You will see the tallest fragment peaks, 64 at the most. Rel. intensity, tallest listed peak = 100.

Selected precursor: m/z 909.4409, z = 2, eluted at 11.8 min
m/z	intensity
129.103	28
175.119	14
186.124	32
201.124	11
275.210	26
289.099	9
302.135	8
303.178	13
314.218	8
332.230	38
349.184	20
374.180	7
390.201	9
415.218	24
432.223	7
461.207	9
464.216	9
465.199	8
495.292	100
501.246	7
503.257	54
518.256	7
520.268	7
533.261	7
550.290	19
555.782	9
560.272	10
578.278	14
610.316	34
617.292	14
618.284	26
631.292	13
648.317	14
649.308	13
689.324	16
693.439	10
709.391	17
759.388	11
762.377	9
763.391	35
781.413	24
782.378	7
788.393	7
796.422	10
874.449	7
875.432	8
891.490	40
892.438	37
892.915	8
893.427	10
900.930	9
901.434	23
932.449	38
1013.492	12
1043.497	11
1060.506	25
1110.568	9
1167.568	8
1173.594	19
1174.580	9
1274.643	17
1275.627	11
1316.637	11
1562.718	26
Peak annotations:
m/z 175.119: y1
m/z 303.178: y2
m/z 432.223: y3
m/z 503.257: y4
m/z 618.284: y5
m/z 689.324: y6
m/z 649.308: b12-18^2+
m/z 900.930: precursor-17^2+
Match: KQC[+57.0215]ANLETAIADAEQR - 90%
Modifications: carbamidomethylation on C3
Molecular formula: C73H124N24O28S
Calculated mass: 1816.8738 Da
Intensity explained: 14%
Bond coverage: 6 of 15
Observed mass: 1816.867 Da

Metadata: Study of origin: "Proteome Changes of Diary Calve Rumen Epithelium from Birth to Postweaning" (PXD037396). Sample organism: Bos taurus. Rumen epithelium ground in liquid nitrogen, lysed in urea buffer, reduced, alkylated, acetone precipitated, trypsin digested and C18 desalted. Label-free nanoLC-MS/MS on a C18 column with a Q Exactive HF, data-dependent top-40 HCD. Experimental condition: strain: Holstein; material: rumen epithelium. Proteins were digested with trypsin. MS/MS on Q Exactive HF, fragmentation by HCD.